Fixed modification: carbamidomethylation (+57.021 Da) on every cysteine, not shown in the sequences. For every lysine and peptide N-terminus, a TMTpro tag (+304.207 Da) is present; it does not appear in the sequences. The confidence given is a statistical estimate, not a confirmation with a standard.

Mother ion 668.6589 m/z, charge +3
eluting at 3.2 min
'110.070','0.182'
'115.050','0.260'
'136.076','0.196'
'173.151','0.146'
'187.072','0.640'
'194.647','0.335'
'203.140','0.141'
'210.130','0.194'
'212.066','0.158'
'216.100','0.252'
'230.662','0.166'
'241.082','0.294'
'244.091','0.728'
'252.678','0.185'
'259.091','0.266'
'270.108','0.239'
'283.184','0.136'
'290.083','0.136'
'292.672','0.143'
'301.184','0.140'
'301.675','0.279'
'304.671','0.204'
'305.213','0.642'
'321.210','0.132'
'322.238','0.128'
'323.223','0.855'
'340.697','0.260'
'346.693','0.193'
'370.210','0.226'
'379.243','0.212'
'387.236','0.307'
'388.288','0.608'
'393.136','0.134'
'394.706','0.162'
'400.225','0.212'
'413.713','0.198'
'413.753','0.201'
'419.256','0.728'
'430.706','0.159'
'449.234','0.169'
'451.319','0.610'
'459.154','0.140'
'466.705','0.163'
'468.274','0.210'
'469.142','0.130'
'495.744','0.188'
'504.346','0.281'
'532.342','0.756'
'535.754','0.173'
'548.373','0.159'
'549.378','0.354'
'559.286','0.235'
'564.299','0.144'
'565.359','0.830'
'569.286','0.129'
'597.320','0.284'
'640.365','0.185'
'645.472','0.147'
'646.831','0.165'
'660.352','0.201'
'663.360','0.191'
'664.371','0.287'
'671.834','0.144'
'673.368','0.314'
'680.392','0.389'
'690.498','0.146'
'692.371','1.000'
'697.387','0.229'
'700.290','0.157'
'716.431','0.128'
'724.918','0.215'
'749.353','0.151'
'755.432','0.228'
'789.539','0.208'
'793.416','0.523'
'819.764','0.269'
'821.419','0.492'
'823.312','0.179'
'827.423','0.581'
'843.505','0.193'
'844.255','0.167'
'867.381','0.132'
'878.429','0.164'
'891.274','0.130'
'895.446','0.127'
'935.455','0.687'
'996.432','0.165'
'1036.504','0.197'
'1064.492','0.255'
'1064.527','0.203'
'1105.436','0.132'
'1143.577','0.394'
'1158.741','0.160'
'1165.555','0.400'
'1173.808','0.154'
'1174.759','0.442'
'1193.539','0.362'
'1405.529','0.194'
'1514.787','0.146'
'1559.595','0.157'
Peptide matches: {"NICEGGEEMDNK": "99%"}
Elemental formula: C69[13C]14H136N18[15N]4O30S2; Calculated monoisotopic mass: 2002.9585 Da; Protein: DNA-directed RNA polymerase II subunit RPB1 (POLR2A, P24928); Order taken from the database: none
Assigned peaks: 244.091 is int. EGG, 283.184 is y(2)++, 305.213 is tag ion, 340.697 is y(3)++, 419.256 is b(1), 451.319 is y(1), 504.346 is a(2), 532.342 is b(2), 565.359 is y(2), 663.360 is y(3)-NH3, 664.371 is a(3), 680.392 is y(3), 692.371 is b(3), 793.416 is y(4)-H2O, 821.419 is b(4), 878.429 is b(5), 935.455 is b(6), 1036.504 is a(7), 1064.492 is b(7), 1165.555 is y(8)-H2O, 1193.539 is b(8)

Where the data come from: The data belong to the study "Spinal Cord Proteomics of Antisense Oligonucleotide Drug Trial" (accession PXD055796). Species of origin: Homo sapiens. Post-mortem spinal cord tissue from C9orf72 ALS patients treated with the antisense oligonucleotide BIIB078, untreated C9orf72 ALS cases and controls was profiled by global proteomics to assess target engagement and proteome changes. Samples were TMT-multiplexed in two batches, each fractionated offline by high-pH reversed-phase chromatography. Sample conditions: run type: fraction series; material: spinal cord tissue; extract: high-pH reversed-phase peptide fraction; fraction: 43. Digestion protease: trypsin. The spectra come from Orbitrap Astral, and fragmentation was by HCD.